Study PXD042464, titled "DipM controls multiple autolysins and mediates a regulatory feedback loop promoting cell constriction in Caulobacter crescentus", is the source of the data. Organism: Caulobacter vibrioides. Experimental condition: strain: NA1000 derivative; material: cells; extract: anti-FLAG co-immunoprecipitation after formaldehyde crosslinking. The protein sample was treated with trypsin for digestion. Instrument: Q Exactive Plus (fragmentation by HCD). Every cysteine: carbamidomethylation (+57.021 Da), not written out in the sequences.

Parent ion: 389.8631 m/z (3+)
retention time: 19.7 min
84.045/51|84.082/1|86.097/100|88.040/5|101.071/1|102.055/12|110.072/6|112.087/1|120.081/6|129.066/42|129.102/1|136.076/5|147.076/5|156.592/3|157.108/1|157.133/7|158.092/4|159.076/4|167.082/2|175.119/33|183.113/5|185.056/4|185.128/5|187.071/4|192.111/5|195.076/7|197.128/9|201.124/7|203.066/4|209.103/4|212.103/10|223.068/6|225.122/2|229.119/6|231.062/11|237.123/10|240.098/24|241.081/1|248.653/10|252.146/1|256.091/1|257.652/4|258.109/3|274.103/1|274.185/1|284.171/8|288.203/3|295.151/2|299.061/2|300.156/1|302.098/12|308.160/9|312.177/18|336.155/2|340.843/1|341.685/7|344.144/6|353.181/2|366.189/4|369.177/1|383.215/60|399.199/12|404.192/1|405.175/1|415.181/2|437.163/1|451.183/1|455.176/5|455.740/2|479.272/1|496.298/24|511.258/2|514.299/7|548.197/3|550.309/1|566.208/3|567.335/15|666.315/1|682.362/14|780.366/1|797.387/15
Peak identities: 175.119 [y1] | 312.177 [y2] | 156.592 [y2^2] | 383.215 [y3] | 192.111 [y3^2] | 496.298 [y4] | 248.653 [y4^2] | 567.335 [y5] | 284.171 [y5^2] | 682.362 [y6] | 341.685 [y6^2] | 797.387 [y7] | 399.199 [y7^2] | 455.740 [y8^2] | 258.109 [b2] | 157.108 [y1-H2O] | 158.092 [y1-NH3] | 295.151 [y2-NH3] | 366.189 [y3-NH3] | 479.272 [y4-NH3] | 550.309 [y5-NH3] | 780.366 [y7-NH3] | 511.258 [y9-NH3^2] | 240.098 [b2-H2O] | 241.081 [b2-NH3] | 353.181 [b3-H2O] | 102.055 [a1] | 157.133 [internal-AL-CO] | 159.076 [internal-DA-CO] | 185.128 [internal-AL] | 187.071 [internal-DA] | 201.124 [internal-LD-CO] | 203.066 [internal-DD-CO] | 209.103 [internal-AH] | 229.119 [internal-LD] | 231.062 [internal-DD] | 300.156 [internal-DAL] | 302.098 [internal-DDA] | 344.144 [internal-LDD] | 415.181 [internal-LDDA] | 84.045 [E-H2O immonium] | 86.097 [L/I immonium] | 88.040 [D immonium] | 101.071 [Q immonium] | 110.072 [H immonium] | 112.087 [R-NH3 immonium]
Rank 1: EQLDDALAHR [very strong]
PTMs: none
Theoretical neutral mass: 1166.5680 Da
Error: -0.5 ppm
Intensity explained: 76%
Cleavages seen: 8 of 9
Organism: Caulobacter vibrioides